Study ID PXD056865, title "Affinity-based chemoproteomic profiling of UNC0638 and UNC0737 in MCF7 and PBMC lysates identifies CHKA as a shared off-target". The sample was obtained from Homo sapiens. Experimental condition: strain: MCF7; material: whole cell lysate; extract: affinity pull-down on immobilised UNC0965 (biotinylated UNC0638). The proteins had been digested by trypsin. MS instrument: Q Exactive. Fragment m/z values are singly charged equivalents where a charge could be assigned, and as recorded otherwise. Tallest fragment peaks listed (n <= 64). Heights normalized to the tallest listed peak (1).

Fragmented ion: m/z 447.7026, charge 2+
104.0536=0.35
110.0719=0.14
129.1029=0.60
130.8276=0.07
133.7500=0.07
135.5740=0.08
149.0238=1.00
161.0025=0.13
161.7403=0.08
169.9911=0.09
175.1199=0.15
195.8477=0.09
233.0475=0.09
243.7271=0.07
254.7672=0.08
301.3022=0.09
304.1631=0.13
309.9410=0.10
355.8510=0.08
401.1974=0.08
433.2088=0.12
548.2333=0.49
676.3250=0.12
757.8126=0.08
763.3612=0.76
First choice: MSKDEER
Certainty: 99%
Mass error: -0.7 ppm
Stretches of unproven order: none
Peak annotations:
104.0536=0.35 <M immonium>
110.0719=0.14 <n/a>
129.1029=0.60 <n/a>
130.8276=0.07 <n/a>
133.7500=0.07 <n/a>
135.5740=0.08 <n/a>
149.0238=1.00 <n/a>
161.0025=0.13 <n/a>
161.7403=0.08 <n/a>
169.9911=0.09 <n/a>
175.1199=0.15 <y1+>
195.8477=0.09 <n/a>
233.0475=0.09 <n/a>
243.7271=0.07 <n/a>
254.7672=0.08 <n/a>
301.3022=0.09 <n/a>
304.1631=0.13 <y2+>
309.9410=0.10 <n/a>
355.8510=0.08 <n/a>
401.1974=0.08 <n/a>
433.2088=0.12 <y3+>
548.2333=0.49 <y4+>
676.3250=0.12 <y5+>
757.8126=0.08 <n/a>
763.3612=0.76 <y6+>